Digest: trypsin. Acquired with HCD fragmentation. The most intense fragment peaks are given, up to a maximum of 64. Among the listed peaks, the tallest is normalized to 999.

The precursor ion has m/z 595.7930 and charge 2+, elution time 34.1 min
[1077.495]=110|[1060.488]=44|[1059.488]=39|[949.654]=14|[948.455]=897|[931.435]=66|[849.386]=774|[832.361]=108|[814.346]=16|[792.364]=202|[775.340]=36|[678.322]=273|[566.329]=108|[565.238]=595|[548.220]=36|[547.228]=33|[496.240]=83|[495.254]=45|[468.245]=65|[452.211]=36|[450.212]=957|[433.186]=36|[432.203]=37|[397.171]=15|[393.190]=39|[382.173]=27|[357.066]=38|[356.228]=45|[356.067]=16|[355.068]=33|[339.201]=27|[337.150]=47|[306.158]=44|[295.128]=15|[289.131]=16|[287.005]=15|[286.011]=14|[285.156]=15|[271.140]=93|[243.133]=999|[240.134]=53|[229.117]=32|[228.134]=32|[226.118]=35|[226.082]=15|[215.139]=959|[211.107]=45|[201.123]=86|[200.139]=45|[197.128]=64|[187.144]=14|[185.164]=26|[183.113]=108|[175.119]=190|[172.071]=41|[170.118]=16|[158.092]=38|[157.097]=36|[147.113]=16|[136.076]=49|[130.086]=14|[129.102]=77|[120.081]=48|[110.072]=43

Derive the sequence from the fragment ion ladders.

The precursor ion (m/z 595.7930, charge 2+) has a neutral mass of 1189.571 Da.

The y ions, taken from the C-terminus, build up from water plus a proton (19.018):
y1 175.119: +156.101 = R
y2 306.158: +131.039 = M
y3 393.190: +87.032 = S
y4 450.212: +57.022 = G
y5 565.238: +115.026 = D
y6 678.322: +113.084 = L/I
y7 792.364: +114.042 = N
y8 849.386: +57.022 = G
y9 948.455: +99.069 = V
y10 1077.495: +129.040 = E
From the end of the y ladder to the whole peptide (MH+): 113.08 = L/I

This spectrum was matched to IEVGNLDGSMR, which has a computed mass of 1189.576 Da. The masses do not tell L from I, so that choice is not read from the ladders.

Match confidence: very strong
Marked peaks:
175.119: y1
306.158: y2
393.190: y3
450.212: y4
565.238: y5
678.322: y6
792.364: y7
849.386: y8
948.455: y9
1077.495: y10
243.133: b2
158.092: y1-NH3
289.131: y2-NH3
432.203: y4-H2O
433.186: y4-NH3
547.228: y5-H2O
775.340: y7-NH3
832.361: y8-NH3
931.435: y9-NH3
1059.488: y10-H2O
495.254: b5-H2O
496.240: b5-NH3
215.139: a2
129.102: internal VG-CO
157.097: internal VG
172.071: internal GN
200.139: internal NL-CO
201.123: internal EV-CO
211.107: internal EV-H2O
228.134: internal NL
229.117: internal EV
271.140: internal VGN
285.156: internal GNL
1060.488: y10-H2O 13C